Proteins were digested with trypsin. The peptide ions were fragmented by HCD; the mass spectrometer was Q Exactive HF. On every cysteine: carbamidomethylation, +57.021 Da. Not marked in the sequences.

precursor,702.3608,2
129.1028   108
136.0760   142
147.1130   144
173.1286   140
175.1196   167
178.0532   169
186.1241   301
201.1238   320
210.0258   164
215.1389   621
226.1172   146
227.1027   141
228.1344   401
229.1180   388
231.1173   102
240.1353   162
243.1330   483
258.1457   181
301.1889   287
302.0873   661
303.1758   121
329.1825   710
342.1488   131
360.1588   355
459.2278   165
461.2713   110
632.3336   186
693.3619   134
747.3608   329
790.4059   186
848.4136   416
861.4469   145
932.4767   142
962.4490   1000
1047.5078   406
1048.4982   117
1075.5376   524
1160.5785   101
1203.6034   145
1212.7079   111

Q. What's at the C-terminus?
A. Arginine, R.

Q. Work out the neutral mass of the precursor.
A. Evaluating 2 × (m/z − 1.00728) gives 1402.707 Da.

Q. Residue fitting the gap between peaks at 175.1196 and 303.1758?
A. Taking the difference yields 128.0562, in agreement with glutamine (Q), residue mass 128.0586.

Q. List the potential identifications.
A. ISGALNTDSELQR - confident

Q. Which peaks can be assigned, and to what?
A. 175.1196 -> y1, 303.1758 -> y2, 632.3336 -> y5, 747.3608 -> y6, 848.4136 -> y7, 962.4490 -> y8, 1075.5376 -> y9, 1203.6034 -> y11, 201.1238 -> b2, 258.1457 -> b3, 329.1825 -> b4, 240.1353 -> b3-18, 173.1286 -> a2, 301.1889 -> a4, 693.3619 -> precursor-18^2+, 215.1389 -> internal-EL-28, 228.1344 -> internal-LN, 243.1330 -> internal-EL

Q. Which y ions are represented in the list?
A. y1, y2, y5, y6, y7, y8, y9 and y11.